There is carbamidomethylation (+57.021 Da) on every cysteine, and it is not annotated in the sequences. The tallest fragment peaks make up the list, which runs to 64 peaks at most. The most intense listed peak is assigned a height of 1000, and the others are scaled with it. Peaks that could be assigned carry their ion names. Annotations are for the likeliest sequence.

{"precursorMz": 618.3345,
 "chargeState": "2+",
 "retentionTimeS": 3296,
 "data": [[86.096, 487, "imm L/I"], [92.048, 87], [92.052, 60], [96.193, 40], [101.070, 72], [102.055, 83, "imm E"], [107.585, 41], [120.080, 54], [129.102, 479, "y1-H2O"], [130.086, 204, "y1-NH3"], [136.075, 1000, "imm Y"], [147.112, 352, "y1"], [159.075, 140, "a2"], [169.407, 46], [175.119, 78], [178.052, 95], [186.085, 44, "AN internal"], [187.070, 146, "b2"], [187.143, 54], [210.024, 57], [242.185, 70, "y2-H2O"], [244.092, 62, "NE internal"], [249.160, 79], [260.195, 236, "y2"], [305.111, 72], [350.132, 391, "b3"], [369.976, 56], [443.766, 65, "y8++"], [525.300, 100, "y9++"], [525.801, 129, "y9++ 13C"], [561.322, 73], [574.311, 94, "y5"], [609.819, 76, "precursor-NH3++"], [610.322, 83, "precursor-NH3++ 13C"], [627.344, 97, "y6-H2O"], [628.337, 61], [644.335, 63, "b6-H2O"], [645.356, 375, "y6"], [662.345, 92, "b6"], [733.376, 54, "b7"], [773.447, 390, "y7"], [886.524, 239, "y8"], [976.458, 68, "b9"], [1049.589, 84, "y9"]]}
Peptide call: DAYLKAANELK
Certainty: firm
Molecular formula: C55H90N14O18
Monoisotopic mass: 1234.6558 Da
Observed mass: 1234.654 Da

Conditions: Experimental condition: organism: bacterioplankton community (unclassified bacteria); material: seawater, 0.2-3 µm filter fraction (free-living bacteria); setting: coastal North Sea, 1 m depth, spring phytoplankton bloom; time: sampling day 7; time of day: 9 pm (late); fraction: gel slice 20. Enzymatic digestion was performed using trypsin. Spectra were acquired by HCD fragmentation; the instrument was Q Exactive.